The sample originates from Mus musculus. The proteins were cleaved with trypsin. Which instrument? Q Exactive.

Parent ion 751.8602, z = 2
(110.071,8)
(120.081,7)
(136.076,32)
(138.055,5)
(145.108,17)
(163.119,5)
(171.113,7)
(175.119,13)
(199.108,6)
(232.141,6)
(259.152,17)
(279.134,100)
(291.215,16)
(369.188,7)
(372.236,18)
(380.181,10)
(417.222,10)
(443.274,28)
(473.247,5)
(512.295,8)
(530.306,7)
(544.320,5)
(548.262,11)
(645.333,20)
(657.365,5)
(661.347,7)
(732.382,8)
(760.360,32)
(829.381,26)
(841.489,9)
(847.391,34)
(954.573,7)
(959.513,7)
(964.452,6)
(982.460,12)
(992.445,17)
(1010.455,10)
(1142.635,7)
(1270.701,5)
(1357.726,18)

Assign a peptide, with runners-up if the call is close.
[iTRAQ4plex]-NLASDDSYITPY (confidence 99%)

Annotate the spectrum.
136.076 immonium Y; 145.108 whole tag; 171.113 TP-CO internal; 199.108 TP internal; 259.152 b1; 279.134 y2; 372.236 b2; 380.181 y3; 443.274 b3; 512.295 b4-H2O; 530.306 b4; 645.333 b5; 760.360 b6; 829.381 b7-H2O; 847.391 b7; 982.460 a8; 992.445 b8-H2O; 1010.455 b8